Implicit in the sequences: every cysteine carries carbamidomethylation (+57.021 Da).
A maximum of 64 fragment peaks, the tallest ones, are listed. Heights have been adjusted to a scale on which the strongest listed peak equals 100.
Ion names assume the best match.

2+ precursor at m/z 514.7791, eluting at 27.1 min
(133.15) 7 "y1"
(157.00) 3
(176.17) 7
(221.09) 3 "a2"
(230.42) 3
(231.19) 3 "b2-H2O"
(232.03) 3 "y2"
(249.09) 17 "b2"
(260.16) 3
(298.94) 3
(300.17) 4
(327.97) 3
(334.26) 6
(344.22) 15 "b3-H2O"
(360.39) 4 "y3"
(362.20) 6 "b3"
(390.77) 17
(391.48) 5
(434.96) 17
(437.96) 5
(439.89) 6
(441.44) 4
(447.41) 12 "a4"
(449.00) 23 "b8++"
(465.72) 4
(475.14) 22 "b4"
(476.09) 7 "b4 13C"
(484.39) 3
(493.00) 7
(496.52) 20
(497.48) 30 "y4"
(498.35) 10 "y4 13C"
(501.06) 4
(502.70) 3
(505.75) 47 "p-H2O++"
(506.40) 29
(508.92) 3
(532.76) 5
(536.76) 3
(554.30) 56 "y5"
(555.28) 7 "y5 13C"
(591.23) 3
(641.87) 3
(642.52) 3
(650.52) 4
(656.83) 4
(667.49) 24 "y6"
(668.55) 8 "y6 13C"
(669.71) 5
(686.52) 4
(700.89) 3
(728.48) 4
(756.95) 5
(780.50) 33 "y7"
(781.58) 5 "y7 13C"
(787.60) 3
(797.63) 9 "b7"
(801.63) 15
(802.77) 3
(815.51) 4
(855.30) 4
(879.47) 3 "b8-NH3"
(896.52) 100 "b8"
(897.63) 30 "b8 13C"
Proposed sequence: FTIIGHQVN
P(correct): 0.99
Elemental formula: C47H73N13O13 | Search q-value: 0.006 | Observed mass: 1027.544 Da | Order not shown by the fragments: F1-T2

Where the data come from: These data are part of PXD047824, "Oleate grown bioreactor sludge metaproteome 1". Sample conditions: organism: bioreactor sludge microbial community; material: anaerobic bioreactor sludge; treatment: oleate (C18:1); medium: oleate; extract: SDS-PAGE gel fraction, trypsin digest; method: nanoLC-MS/MS, LTQ-Orbitrap. The digestion used trypsin. Fragmentation: CID. Fragments were measured at unit resolution, so match them within 0.5 m/z.